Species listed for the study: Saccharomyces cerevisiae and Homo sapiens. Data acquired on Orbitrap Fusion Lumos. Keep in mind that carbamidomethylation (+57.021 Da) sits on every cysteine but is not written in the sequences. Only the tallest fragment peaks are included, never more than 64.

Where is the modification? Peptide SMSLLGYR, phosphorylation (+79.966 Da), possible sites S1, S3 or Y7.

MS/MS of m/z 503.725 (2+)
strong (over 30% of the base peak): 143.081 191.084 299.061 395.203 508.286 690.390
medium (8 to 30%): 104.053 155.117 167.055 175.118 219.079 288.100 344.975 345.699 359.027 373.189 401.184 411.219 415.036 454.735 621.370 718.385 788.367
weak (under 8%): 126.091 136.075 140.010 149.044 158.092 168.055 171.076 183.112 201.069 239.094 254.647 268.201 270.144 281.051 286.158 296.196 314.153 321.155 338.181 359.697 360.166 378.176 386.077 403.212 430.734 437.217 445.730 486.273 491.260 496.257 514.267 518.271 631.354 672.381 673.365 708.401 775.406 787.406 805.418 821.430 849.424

S3 is the site: SMS(ph)LLGYR. Take b_2 at 219.079 and y_6 at 788.367: this evidence fits S3 and not S1. With the modification on S3 there is a fit to y_3 at 395.203, y_4 at 508.286 and y_5 at 621.370; with it on Y7 there is not.

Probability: 0.99
Marked peaks: y_6-H3PO4 = 690.390, y_4 = 508.286, y_3 = 395.203, a_2 = 191.084, b_3-H3PO4 = 288.100, y_5 = 621.370, y_6 = 788.367, b_2 = 219.079, b_4-H3PO4 = 401.184, y_7-H3PO4++ = 411.219, y_6-H3PO4++ = 345.699, y_1 = 175.118, precursor-H3PO4++ = 454.735, immonium M = 104.053, y_7-H3PO4 = 821.430, y_2 = 338.181, b_3 = 386.077, b_5-H3PO4 = 514.267, y_3-NH3 = 378.176, y_4-NH3 = 491.260, y_4++ = 254.647, y_2-NH3 = 321.155, y_1-NH3 = 158.092, b_2-H2O = 201.069, immonium Y = 136.075